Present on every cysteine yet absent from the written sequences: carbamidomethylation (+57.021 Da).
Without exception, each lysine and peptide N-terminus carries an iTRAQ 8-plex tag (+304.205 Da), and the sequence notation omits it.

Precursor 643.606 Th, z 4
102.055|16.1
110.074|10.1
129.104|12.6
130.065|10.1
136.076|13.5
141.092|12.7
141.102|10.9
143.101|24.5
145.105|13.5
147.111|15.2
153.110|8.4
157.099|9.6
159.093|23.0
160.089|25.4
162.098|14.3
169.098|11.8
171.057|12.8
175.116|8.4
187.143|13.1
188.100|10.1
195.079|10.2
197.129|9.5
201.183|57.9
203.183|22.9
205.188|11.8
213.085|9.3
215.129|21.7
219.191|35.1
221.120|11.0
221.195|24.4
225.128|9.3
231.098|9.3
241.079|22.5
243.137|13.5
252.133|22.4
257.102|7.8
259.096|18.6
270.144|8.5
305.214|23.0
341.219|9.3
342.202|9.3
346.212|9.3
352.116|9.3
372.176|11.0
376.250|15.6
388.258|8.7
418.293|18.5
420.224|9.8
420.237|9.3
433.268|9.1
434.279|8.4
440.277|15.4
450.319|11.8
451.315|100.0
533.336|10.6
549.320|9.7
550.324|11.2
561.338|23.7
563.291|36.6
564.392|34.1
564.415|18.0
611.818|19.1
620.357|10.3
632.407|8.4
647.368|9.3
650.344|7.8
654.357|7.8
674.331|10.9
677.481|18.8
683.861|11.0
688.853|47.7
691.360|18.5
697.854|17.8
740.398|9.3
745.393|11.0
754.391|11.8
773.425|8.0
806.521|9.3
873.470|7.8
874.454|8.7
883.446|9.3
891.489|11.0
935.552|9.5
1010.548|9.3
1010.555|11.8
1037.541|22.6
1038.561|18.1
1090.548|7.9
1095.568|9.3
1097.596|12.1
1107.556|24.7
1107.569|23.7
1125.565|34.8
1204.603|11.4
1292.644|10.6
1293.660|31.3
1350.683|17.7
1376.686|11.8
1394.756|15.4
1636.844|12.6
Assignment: DRDVTFSPATIEEELIK
Estimated probability: 0.99
Mods: only the fixed ones; Share of listed intensity explained: 38%; Bond coverage: 14 of 16; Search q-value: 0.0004; From protein: Mesencephalic astrocyte-derived neurotrophic factor (Manf, Q9CXI5); Residues: 43-59; Protein's organism: Mus musculus; Precursor neutral mass: 2570.395 Da
Fragment matches:
y1: 451.315
b10-H2O++: 688.853
b7++: 563.291
b7: 1125.565
y2: 564.392
b9: 1293.660
b7-H2O: 1107.569
int(PAT-H2O): 252.133
b8++: 611.818
y3: 677.481
b3: 691.360
b6: 1038.561
b10++: 697.854
E immonium: 102.055
b12: 1636.844
b11++: 754.391
b10-H2O: 1376.686
b8-H2O: 1204.603
int(IEE): 372.176
b11-H2O++: 745.393
b5: 891.489
b3-NH3: 674.331
y5: 935.552
b1: 420.237
y4: 806.521
b13++: 883.446
a6: 1010.548
b5-NH3: 874.454
int(PAT): 270.144
b5-H2O: 873.470

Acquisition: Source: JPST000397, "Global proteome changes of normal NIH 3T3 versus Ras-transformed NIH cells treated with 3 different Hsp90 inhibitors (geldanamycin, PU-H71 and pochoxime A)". The sample was taken from Mus musculus. Experimental condition: material: cultured fibroblast cells; time: 24 h treatment; medium: DMEM with 10% fetal bovine serum; mixed in run: normal NIH-3T3 and Ras-transformed NIH-3T3 cells treated with vehicle (DMSO), geldanamycin, PU-H71 or pochoxime A. Proteins were digested with trypsin. Acquisition instrument: TripleTOF 5600.